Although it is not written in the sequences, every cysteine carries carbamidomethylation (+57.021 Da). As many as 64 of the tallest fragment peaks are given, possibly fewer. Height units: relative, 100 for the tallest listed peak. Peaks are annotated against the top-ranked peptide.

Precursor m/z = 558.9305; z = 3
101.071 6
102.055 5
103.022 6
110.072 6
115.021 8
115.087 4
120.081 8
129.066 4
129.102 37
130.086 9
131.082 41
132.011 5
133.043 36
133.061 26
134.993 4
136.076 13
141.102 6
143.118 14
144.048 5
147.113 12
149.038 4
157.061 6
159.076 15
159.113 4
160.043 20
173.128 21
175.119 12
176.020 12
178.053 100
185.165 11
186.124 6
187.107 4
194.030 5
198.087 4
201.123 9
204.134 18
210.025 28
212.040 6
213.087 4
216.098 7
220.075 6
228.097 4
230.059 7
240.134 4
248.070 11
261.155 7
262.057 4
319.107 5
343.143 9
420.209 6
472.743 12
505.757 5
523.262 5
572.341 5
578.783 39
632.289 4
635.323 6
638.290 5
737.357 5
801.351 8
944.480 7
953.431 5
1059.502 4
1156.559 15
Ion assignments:
102.06 → E immonium
129.10 → y1-H2O
130.09 → y1-NH3
131.08 → a2
133.04 → C(cam) immonium
147.11 → y1
159.08 → b2
186.12 → y2-H2O
187.11 → y2-NH3
204.13 → y2
319.11 → b3
420.21 → y4
472.74 → y9(2+)
578.78 → y11(2+)
632.29 → y6
635.32 → y12(2+)
944.48 → y9
1059.50 → y10
1156.56 → y11
Sequences that fit:
- SACSLPDGVRPDSEGK (confidence 99%)
Calculated monoisotopic mass: 1673.7679 Da
Mass error: +1.1 ppm
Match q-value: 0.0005
Observed mass: 1673.770 Da
Order not shown by the fragments: S1-A2, G8-R10, P11-D12, S13-E14

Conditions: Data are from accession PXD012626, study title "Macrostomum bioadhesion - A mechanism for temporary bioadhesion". Taxonomy: Macrostomum lignano. Recorded for this sample: strain: DV1; material: adhesive footprints. Proteolysis: trypsin. These are HCD spectra acquired on Q Exactive.